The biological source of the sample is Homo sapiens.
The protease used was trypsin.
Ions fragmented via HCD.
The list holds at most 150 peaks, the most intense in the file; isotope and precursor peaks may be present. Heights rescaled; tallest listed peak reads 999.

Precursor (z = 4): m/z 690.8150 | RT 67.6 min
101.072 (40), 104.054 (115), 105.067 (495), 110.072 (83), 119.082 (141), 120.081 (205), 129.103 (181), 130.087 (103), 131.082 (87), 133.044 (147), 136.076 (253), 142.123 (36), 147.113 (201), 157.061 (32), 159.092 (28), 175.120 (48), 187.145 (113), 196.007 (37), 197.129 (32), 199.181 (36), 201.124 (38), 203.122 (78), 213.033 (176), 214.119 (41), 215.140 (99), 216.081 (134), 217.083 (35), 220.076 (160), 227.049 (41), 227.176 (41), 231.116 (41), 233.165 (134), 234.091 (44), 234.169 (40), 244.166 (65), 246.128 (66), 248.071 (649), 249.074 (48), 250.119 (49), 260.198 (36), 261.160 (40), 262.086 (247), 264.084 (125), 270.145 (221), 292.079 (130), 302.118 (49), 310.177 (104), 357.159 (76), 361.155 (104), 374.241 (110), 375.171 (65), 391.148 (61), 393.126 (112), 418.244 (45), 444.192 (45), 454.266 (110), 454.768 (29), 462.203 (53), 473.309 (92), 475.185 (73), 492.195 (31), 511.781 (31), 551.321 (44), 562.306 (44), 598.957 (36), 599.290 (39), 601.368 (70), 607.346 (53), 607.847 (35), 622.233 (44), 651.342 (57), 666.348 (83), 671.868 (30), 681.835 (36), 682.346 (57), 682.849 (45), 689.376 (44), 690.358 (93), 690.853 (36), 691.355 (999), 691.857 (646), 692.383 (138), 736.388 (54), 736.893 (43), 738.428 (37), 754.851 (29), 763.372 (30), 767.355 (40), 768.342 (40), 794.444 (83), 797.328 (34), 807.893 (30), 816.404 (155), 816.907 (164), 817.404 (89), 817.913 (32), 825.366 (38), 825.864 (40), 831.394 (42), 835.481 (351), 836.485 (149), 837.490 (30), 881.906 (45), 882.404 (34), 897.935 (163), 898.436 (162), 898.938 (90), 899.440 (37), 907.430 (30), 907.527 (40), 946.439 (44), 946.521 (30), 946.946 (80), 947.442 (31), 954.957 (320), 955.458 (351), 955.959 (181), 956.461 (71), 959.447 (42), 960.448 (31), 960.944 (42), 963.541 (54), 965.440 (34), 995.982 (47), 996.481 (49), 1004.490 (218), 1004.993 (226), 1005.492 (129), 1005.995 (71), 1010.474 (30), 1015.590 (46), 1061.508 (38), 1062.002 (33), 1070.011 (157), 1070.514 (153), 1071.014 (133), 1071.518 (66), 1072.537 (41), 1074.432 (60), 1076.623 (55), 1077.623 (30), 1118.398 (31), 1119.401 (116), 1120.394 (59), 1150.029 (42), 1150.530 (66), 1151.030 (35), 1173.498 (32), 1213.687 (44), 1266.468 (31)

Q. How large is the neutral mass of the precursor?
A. Result 2759.231 Da; calc: (m/z − 1.00728) × 4.

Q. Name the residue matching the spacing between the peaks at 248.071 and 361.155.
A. Here the gap is 113.084, a match for leucine or isoleucine (L/I) with its residue mass of 113.084.

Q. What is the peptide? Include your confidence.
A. SC[+57.0215]LTC[+57.0215]MVNYC[+57.0215]EEHLQPHQVNIK 99%

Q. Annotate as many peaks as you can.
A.
b2	248.071
y7	835.481
y15++ isotope	955.458
y15++	954.957
imm. Y	136.076
internal TC[+57.0215]	262.086
y16++ isotope	1004.993
y16++	1004.490
y1	147.113
y1-H2O	129.103
y15++ 2nd isotope	955.959
y13++ isotope	816.907
y14++	897.935
y14++ isotope	898.436
a2	220.076
y17++	1070.011
y13++	816.404
y17++ isotope	1070.514
y7 isotope	836.485
imm. C(cam)	133.044
y17++ 2nd isotope	1071.014
internal C[+57.0215]M	292.079
y16++ 2nd isotope	1005.492
internal C[+57.0215]M-CO	264.084
imm. M	104.054
internal LT-CO	187.145
internal TC[+57.0215]M	393.126
y3	374.241
b3	361.155
y1-NH3	130.087
internal LT	215.140
y4	473.309
y14++ 2nd isotope	898.938
y13++ 2nd isotope	817.404
imm. H	110.072
y15-NH3++ isotope	946.946
internal MV-CO	203.122
internal C[+57.0215]LT-H2O	357.159
y16++ 3rd isotope	1005.995
y15++ 3rd isotope	956.461
y5	601.368
y18++ isotope	1150.530
y17++ 3rd isotope	1071.518
internal C[+57.0215]LT	375.171
internal C[+57.0215]MV	391.148
y9	1076.623
y12++	736.388
y8	963.541
b4	462.203
y10++	607.346
y16-NH3++ isotope	996.481
b2 isotope	249.074
y16-NH3++	995.982
b4-H2O	444.192
y7++	418.244
y10	1213.687
b5	622.233
y15-NH3++	946.439
internal PHQVNI	689.376
internal TC[+57.0215]-CO	234.091
y12++ isotope	736.893
y18++	1150.029
internal VN	214.119
internal MV	231.116
imm. Q	101.072
y14+++ isotope	599.290
y17-NH3++	1061.508
y6	738.428
y14++ 3rd isotope	899.440
y2	260.198
y14+++	598.957
y10++ isotope	607.847
y18++ 2nd isotope	1151.030
y17-NH3++ isotope	1062.002
internal LT-H2O	197.129
y13++ 3rd isotope	817.913
internal TC[+57.0215]MV	492.195
y15-NH3++ 2nd isotope	947.442
y13-NH3++	807.893
y11++	671.868
y8-NH3	946.521
y7 2nd isotope	837.490
y9 isotope	1077.623

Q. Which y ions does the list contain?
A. y1, y2, y3, y4, y5, y6, y7, y8, y9, y10, y11, y12, y13, y14, y15, y16, y17 and y18.

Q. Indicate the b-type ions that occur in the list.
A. b2, b3, b4 and b5.